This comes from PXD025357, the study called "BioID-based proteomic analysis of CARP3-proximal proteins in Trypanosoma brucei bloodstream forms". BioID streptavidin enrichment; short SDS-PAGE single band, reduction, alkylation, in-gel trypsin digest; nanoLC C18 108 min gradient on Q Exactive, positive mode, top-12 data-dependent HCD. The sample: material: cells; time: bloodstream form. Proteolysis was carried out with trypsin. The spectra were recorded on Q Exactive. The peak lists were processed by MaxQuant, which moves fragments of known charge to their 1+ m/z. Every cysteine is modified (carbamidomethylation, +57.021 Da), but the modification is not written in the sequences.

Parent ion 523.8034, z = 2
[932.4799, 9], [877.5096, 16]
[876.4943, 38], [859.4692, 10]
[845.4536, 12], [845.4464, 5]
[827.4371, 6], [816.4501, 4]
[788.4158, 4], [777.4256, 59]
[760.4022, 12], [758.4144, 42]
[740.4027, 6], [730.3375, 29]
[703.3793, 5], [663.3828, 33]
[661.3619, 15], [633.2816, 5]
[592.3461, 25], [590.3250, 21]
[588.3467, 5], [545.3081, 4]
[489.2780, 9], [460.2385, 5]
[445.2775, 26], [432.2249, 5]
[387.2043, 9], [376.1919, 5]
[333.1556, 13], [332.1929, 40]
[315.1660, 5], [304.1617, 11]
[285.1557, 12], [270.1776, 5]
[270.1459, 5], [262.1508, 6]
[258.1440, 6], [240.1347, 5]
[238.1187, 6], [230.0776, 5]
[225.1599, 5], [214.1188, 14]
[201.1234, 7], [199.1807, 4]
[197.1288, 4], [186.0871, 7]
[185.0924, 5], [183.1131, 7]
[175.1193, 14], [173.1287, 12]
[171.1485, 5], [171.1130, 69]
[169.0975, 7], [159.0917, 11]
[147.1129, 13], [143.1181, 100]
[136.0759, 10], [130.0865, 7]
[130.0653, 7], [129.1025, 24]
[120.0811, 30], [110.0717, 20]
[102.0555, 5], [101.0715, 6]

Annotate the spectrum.
147.1129 is y1+ +K, 332.1929 is y3+ +GQ, 445.2775 is y4+ +I, 592.3461 is y5+ +F, 663.3828 is y6+ +A, 777.4256 is y7+ +N, 876.4943 is y8+ +V, 171.1130 is b2+ +AV, 129.1025 is y1-H2O+, 130.0865 is y1-NH3+, 258.1440 is y2-NH3+, 315.1660 is y3-NH3+, 760.4022 is y7-NH3+, 859.4692 is y8-NH3+, 143.1181 is a2+, 186.0871 is internal NA, 214.1188 is internal VN, 285.1557 is internal VNA, 333.1556 is internal NAF, 432.2249 is internal VNAF, 101.0715 is immonium Q, 120.0811 is immonium F

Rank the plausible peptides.
AVVNAFIGQK
Match confidence: 0.99

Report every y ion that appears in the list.
y1, y3, y4, y5, y6, y7 and y8.

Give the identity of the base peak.
The signal at m/z 143.1181 corresponds to a2+, namely the first 2 residues (AV), charge 1+, minus CO.

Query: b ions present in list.
b2.

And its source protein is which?
Intraflagellar transport protein 56 homolog (PIFTC3, Q57ZL2), residues 325 to 334.